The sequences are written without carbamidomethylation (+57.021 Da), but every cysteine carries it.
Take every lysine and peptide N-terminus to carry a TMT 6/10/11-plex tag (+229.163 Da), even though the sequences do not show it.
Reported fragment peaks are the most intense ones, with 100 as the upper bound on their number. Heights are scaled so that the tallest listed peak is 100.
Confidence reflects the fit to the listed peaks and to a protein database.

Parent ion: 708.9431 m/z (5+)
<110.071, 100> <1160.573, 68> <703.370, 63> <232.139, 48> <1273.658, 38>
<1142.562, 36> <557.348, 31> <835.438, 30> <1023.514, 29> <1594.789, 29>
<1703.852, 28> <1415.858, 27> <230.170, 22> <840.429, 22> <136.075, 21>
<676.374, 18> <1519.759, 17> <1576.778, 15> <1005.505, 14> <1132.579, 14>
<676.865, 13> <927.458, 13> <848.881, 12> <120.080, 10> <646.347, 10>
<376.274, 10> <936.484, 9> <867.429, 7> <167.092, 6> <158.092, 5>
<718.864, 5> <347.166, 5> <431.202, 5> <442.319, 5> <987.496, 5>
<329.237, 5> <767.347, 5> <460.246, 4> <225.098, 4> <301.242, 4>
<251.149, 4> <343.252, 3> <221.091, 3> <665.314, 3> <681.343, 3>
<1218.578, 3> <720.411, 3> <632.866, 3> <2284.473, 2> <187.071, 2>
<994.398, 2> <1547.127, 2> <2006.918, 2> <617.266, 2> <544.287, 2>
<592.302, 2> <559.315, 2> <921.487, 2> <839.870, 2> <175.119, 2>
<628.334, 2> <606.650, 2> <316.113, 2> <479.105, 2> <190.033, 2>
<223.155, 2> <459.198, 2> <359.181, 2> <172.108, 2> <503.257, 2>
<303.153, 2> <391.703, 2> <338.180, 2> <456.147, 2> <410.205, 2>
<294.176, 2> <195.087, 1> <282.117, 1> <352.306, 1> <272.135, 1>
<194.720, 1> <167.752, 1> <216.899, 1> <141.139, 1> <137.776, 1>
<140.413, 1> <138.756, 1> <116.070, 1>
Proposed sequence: VLDYDTSHIYTGHIYGEEGSFSHGSVIDGR (near certain, 99%)
Formula: C154[13C]4H231N40[15N]O52; Share of listed intensity explained: 81%; Bonds covered: 23 of 29; Protein: Disintegrin and metalloproteinase domain-containing protein 10 (ADAM10, O14672); Protein positions: 94-123; Organism: Homo sapiens; Precursor neutral mass: 3539.679 Da; Residues whose order the peaks leave open: T11-G12, H13-I14, G16-E18, G19-F21
Fragment annotation:
110.071: imm. H
1160.573: b8
703.370: y7
232.139: y2
1273.658: b9
1142.562: b8-H2O
557.348: b3
835.438: b5
1023.514: b7
1594.789: b12
230.170: tag ion
840.429: y8
136.075: imm. Y
1519.759: b11-H2O
1576.778: b12-H2O
1005.505: b7-H2O
1132.579: a8
927.458: y9
848.881: y16++
120.080: imm. F
646.347: y6
936.484: b6
167.092: int(GH-CO)
158.092: y1-NH3
718.864: b10++
347.166: y3
442.319: b2
329.237: b1
767.347: y15++
460.246: y4
225.098: int(SH)
301.242: a1
251.149: int(HI)
221.091: int(YG)
665.314: y13-H2O++
1218.578: y12
720.411: b4
187.071: int(GE)
559.315: y5
839.870: y16-H2O++
175.119: y1
628.334: y6-H2O
316.113: int(GEE)
223.155: int(HI-CO)
459.198: int(YTGH)
338.180: int(SHI)
195.087: int(GH)
282.117: int(SHG)

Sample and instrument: Organism of origin: Homo sapiens. Sample details: strain: hiPSC-derived retinal pigment epithelium (from IMR-90 fibroblast iPSCs); material: cells. Proteins were subjected to digestion with trypsin. Acquired on Q Exactive. The software merged each recognised isotope cluster into one peak at charge 1.